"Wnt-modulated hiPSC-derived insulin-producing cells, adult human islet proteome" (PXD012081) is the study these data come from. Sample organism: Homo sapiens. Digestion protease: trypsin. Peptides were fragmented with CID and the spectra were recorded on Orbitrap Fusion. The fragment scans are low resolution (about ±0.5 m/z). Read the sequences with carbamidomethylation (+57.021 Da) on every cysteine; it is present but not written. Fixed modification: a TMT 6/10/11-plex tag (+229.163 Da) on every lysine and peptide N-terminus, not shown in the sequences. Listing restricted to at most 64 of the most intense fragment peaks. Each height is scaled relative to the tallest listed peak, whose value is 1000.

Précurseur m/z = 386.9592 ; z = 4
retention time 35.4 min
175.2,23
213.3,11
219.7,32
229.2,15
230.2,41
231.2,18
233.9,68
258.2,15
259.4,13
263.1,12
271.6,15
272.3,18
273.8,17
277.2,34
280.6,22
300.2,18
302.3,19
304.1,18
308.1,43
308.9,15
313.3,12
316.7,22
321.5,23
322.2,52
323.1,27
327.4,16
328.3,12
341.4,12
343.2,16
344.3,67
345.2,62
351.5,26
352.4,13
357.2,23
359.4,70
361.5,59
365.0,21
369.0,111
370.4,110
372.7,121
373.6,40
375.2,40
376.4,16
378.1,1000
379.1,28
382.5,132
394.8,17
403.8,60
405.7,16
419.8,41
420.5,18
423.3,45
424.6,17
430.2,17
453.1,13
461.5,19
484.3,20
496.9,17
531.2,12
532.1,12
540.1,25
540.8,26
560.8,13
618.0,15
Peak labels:
| m/z | ion |
|---|---|
| 175.2 | y1 |
| 322.2 | y2 |
| 369.0 | b8-H2O+++ |
| 370.4 | b5++ |
| 382.5 | p-H2O++++ |
| 403.8 | y6++ |
| 419.8 | b6++ |
| 423.3 | y3 |
Call: VHSADVFHTFR
Posterior probability: 99%
Also possible: none found
Calculated monoisotopic mass: 1543.8099 Da
Precursor error: -1.4 ppm
Intensity explained: 19%
Bonds covered: 5 of 10
Neutral mass: 1543.808 Da
Order taken from the database: V1-D5, F7-H8